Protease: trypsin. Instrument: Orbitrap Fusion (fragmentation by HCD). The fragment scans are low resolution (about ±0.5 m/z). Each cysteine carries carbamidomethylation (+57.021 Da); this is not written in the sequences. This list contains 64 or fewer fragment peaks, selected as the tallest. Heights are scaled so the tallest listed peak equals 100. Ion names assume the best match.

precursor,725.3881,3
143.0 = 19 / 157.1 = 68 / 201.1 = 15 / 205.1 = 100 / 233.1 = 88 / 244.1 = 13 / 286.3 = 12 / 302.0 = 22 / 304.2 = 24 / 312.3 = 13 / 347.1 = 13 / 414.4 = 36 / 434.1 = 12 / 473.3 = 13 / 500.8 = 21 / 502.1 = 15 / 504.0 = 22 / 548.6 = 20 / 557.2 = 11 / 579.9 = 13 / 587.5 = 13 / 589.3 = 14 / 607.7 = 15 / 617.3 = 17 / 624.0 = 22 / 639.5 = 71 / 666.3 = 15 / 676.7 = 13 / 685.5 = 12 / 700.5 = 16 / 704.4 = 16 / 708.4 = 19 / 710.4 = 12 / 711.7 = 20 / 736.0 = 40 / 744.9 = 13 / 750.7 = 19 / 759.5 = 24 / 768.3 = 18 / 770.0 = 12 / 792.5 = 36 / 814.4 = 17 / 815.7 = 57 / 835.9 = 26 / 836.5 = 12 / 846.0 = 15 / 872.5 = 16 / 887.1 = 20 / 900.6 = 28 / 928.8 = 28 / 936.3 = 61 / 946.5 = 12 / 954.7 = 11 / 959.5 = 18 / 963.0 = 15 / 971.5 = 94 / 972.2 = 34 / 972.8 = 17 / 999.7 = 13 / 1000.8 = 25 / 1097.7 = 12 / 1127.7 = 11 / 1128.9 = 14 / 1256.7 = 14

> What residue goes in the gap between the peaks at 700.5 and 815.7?
Measured gap 115.2 versus residue mass 115.0: a match to aspartate (D).

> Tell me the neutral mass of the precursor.
The calculation (m/z − 1.00728) × 3 returns 2173.142 Da.

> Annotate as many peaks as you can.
{"587.5": "y5", "700.5": "y6 +L", "815.7": "y7 +D", "928.8": "y8 +I", "999.7": "y9 +A", "1127.7": "y10 +Q", "1256.7": "y11 +E", "685.5": "y12^2+ +L", "736.0": "y13^2+ +T", "792.5": "y14^2+ +L", "835.9": "y15^2+ +S", "936.3": "y17^2+ +AE", "971.5": "y18^2+ +A", "233.1": "b2 +TM", "304.2": "b3 +A", "704.4": "b7", "624.0": "b12^2+", "1000.8": "b19^2+", "157.1": "y1-18", "205.1": "a2", "286.3": "y2-17 or b3-18", "900.6": "y16^2+ or b9-18"}

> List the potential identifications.
TMAAESLTLEQAIDLVNAKR
Probability correct: 0.99

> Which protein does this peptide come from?
DNA topoisomerase 1 (topA, A0AAX3WAC4), residues 825 to 844.

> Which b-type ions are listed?
b2, b3, b7, b12 and b19.

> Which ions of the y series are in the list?
y5, y6, y7, y8, y9, y10, y11, y12, y13, y14, y15, y17 and y18.